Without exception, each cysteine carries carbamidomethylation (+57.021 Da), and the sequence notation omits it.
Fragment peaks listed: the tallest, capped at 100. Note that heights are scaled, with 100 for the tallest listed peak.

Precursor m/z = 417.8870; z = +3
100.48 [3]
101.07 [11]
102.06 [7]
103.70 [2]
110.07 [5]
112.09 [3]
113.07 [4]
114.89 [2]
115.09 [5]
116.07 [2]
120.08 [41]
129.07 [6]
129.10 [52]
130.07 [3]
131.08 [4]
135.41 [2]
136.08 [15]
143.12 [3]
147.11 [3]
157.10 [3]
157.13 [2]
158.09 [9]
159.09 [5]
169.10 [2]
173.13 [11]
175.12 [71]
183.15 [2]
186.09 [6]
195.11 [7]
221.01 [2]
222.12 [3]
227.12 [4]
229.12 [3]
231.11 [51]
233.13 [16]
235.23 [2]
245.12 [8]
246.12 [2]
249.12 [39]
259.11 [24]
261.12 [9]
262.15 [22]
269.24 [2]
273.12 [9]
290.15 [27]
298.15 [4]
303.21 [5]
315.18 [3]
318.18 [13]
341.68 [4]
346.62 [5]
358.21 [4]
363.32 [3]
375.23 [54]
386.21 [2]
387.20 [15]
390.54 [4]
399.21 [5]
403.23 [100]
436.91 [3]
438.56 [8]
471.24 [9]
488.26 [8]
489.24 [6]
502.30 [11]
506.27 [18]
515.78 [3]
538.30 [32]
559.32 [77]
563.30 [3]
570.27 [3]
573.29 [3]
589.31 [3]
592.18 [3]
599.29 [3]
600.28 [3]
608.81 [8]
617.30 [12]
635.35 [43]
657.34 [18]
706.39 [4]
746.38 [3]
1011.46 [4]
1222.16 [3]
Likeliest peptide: KWSSQPYLSR (99%)
Modifications: none | Calculated monoisotopic mass: 1250.6408 Da | Intensity explained: 33% | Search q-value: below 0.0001
Peaks accounted for:
m/z 101.07: imm. Q
m/z 112.09: imm. R-NH3
m/z 136.08: imm. Y
m/z 158.09: b2^2
m/z 159.09: imm. W
m/z 175.12: y1
m/z 245.12: b4^2
m/z 262.15: y2
m/z 298.15: b2-NH3
m/z 315.18: b2
m/z 318.18: y5^2
m/z 358.21: y3-NH3
m/z 375.23: y3
m/z 471.24: b4-H2O
m/z 489.24: b4
m/z 538.30: y4
m/z 589.31: a5
m/z 599.29: b5-H2O
m/z 600.28: b5-NH3
m/z 617.30: b5
m/z 635.35: y5
m/z 746.38: y6-NH3

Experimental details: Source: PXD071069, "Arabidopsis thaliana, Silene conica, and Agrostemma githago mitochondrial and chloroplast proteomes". Conditions of this sample: organism: Arabidopsis thaliana; strain: Col-0; material: purified chloroplasts from rosette leaves; time: about 9 weeks after sowing; medium: potting mix, short day (10 h light); extract: PreOmics iST lysis, S-trap tryptic digest. Proteins were cut into peptides with trypsin. MS instrument: Q Exactive HF | fragmentation: HCD.